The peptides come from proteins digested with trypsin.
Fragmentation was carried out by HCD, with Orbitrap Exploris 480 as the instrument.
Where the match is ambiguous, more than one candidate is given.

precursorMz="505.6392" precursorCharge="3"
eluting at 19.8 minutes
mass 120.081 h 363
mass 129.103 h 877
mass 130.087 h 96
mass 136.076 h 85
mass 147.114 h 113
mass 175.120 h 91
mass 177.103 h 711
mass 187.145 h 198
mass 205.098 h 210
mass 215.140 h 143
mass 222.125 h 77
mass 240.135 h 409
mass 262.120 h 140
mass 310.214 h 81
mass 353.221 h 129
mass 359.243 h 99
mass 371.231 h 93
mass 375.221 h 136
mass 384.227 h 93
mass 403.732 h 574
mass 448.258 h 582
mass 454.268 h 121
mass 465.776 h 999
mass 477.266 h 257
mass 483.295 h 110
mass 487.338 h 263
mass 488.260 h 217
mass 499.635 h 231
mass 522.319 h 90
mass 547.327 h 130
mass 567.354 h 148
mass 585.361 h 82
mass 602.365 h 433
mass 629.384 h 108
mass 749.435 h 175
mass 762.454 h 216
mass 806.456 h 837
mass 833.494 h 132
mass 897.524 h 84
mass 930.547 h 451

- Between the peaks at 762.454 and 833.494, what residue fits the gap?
  They sit 71.040 apart, and that matches alanine (A) (residue mass 71.037).

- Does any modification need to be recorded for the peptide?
  No.

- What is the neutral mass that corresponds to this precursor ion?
  The m/z less the proton mass (1.00728), all multiplied by 3, is 1513.896 Da.

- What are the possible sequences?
  EKITIPASKVPGFK (confident, 99%)

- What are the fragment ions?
  imm. F 120.081, y1-H2O 129.103, y1-NH3 130.087, y1 147.114, int(IT-CO) 187.145, int(IT) 215.140, b2-H2O 240.135, b3-H2O 353.221, b3 371.231, int(PASK) 384.227, y4 448.258, b4-H2O 454.268, y9²⁺ 465.776, int(PASKV) 483.295, prec-H2O³⁺ 499.635, y10²⁺ 522.319, y5 547.327, b5-H2O 567.354, b5 585.361, b12-H2O²⁺ 602.365, y12²⁺ 629.384, y7 762.454, y8 833.494, y9 930.547
Looks chimeric with: GFGFDKIAR, charge 2, m/z 505.78; its peaks: y1 175.120, b2 205.098, b3 262.120, y3 359.243, y4 487.338, y6 749.435, y7 806.456